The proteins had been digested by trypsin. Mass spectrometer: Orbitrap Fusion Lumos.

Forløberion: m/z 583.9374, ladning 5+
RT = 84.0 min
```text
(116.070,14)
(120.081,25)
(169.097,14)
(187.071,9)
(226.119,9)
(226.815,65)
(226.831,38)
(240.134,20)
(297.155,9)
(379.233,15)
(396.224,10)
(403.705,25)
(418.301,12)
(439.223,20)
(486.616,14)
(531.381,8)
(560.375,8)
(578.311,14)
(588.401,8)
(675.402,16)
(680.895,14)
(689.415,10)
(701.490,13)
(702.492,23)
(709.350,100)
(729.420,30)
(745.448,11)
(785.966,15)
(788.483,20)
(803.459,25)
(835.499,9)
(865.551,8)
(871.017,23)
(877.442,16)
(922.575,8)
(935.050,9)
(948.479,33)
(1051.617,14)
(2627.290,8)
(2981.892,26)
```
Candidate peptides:
1. (+304.21)-ALADAGFPQAVIPPHERPFIPVLR (confidence 90%)
Formula: C131[13C]7H216N34[15N]2O33
Calculated monoisotopic mass: 2914.6506 Da
Precursor mass error: +0.0 ppm
Bond coverage: 9 of 23
Observed mass: 2914.651 Da
Fragment ions: [(120.081, "imm. F"), (297.155, "internal PQA"), (396.224, "internal PQAV"), (486.616, "y12+++"), (560.375, "b3+"), (675.402, "b4+"), (680.895, "y11++"), (729.420, "y12++"), (785.966, "y13++"), (803.459, "b6+"), (835.499, "y14++"), (871.017, "y15++"), (935.050, "y16++")]